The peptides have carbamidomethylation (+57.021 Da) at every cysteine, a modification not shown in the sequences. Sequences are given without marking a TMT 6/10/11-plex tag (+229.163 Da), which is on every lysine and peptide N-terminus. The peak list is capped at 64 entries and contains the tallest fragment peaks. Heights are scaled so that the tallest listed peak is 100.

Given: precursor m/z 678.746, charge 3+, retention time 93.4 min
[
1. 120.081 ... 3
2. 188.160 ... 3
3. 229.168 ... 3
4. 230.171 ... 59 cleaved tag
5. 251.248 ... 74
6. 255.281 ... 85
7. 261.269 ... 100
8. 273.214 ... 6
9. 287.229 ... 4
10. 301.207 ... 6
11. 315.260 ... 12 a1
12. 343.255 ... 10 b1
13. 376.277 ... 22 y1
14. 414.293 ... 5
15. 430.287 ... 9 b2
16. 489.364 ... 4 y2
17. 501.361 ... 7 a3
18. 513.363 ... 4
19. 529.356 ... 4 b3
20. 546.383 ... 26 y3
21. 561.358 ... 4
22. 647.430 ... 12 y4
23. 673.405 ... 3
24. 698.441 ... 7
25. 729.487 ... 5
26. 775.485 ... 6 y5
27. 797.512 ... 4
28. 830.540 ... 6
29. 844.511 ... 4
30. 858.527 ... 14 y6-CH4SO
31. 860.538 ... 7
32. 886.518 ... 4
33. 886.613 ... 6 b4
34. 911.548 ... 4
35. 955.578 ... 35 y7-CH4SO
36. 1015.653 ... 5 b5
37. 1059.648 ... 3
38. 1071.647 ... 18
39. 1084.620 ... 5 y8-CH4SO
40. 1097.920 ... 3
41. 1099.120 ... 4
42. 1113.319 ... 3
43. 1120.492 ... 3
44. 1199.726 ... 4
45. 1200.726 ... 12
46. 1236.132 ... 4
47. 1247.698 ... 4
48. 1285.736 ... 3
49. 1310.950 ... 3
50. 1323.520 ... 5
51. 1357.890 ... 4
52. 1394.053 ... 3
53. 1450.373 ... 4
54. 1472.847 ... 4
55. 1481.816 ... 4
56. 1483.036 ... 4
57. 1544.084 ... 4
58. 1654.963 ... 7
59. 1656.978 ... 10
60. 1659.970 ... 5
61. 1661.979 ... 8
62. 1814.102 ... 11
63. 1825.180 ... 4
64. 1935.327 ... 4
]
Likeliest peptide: ISVKEPM[+15.9949]QTGIK - 99%
Modifications: oxidation on M7
Theoretical neutral mass: 2033.2163 Da
Backbone bonds with an ion: 10 of 11
Protein's organism: Mytilus galloprovincialis
Precursor neutral mass: 2033.216 Da
Order taken from the database: P6-M7

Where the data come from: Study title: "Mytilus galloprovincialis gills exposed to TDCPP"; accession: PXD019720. The sample comes from Mytilus galloprovincialis. Proteins were subjected to digestion with trypsin. Spectra from LTQ Orbitrap Elite.